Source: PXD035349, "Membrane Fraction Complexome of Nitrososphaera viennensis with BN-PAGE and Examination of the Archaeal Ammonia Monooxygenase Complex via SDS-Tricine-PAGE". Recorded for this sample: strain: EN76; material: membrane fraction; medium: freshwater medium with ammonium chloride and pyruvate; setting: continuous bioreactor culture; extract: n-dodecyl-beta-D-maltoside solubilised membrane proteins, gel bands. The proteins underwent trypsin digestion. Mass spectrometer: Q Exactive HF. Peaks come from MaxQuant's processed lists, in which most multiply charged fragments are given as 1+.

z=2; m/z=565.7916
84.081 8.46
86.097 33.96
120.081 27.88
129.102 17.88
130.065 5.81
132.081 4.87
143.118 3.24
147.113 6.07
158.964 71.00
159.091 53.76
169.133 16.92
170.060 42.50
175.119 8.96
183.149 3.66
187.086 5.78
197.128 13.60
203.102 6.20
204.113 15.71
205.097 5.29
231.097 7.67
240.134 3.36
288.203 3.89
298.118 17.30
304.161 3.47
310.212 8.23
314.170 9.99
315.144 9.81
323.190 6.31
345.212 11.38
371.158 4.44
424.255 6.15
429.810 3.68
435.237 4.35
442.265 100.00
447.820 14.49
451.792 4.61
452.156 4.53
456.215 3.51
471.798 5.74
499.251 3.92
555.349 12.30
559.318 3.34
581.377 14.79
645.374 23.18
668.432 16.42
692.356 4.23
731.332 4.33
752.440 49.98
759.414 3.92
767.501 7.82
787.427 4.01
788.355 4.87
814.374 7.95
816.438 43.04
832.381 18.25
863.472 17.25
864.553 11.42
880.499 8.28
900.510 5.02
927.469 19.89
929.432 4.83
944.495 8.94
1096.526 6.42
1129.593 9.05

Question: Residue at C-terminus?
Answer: Arginine, i.e. R.

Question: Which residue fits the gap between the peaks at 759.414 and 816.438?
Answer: It works out to 57.024, which fits glycine (G) (residue mass 57.021).

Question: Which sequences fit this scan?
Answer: WQGNPLM[Oxidation]LR [99%]

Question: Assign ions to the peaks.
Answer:
86.10	L/I immonium
159.09	W immonium
175.12	y1
288.20	y2
298.12	b2-NH3
315.14	b2
323.19	y5^2+
435.24	y3
581.38	y5-CH4SO
645.37	y5
752.44	y7-CH4SO
759.41	y6
816.44	y7
880.50	y8-CH4SO
927.47	y8-NH3
944.50	y8

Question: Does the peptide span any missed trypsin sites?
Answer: None were missed.

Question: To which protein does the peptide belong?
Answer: Putative FeS cluster assembly protein sufD (sufD, A0A060HQN8), residues 435 to 443.

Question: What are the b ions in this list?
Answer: b2.